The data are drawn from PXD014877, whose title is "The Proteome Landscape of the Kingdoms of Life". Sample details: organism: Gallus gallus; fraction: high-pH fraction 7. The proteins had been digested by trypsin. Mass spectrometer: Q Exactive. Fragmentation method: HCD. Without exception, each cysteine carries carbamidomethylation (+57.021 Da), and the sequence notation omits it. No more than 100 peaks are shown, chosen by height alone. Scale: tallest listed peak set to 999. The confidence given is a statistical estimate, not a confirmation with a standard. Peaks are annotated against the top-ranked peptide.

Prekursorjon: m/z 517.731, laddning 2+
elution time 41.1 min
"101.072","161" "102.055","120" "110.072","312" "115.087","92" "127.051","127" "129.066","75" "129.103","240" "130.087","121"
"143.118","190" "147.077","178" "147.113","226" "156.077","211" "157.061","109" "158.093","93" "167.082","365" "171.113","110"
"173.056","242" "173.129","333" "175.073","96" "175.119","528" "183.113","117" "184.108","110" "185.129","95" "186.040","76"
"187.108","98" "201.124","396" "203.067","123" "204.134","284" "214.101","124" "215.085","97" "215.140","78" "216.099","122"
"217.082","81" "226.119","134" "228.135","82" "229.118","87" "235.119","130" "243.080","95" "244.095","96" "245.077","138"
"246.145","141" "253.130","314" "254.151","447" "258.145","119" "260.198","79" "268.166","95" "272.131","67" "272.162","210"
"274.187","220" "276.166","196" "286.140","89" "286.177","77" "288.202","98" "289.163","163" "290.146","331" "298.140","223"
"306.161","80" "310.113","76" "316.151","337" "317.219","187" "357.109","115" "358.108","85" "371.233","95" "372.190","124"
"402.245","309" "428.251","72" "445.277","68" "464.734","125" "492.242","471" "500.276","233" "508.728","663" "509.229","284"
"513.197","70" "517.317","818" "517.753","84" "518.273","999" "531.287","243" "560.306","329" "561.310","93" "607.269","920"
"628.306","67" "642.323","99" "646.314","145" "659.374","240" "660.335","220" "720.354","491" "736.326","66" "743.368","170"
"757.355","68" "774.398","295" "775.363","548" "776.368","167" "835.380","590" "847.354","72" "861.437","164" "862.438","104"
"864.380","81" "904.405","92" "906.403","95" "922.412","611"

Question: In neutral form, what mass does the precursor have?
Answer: 1033.447 Da = 2 × (m/z − 1.00728).

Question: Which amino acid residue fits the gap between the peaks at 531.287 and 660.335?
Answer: Difference 129.048, in line with glutamate (E) (residue mass 129.043).

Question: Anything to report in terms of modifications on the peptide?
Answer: Modifications to report: none.

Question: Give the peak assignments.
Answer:
y1 175.119
y2 289.163
y3 402.245
y4 531.287
y5 660.335
y6 775.363
y7 906.403
y1-NH3 158.093
y5-H2O 642.323
y6-H2O 757.355
b2-NH3 243.080
b3-NH3 358.108
a1 101.072
parent-H2O 2+ 508.728
E immonium 102.055
parent-H2O 2+ isotope 509.229
y6 isotope 776.368

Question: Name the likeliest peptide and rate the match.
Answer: QMDEELNR
How sure: 0.99

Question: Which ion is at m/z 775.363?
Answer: The ion at m/z 775.363 is y6, corresponding to the last 6 residues (DEELNR), charge 1+.

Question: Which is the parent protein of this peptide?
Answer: Deoxynucleotidyltransferase terminal-interacting protein 1 (DNTTIP1, A0A8V0YU04, Gallus gallus), residues 145 to 152.

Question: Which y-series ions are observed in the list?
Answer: y1, y2, y3, y4, y5, y6 and y7.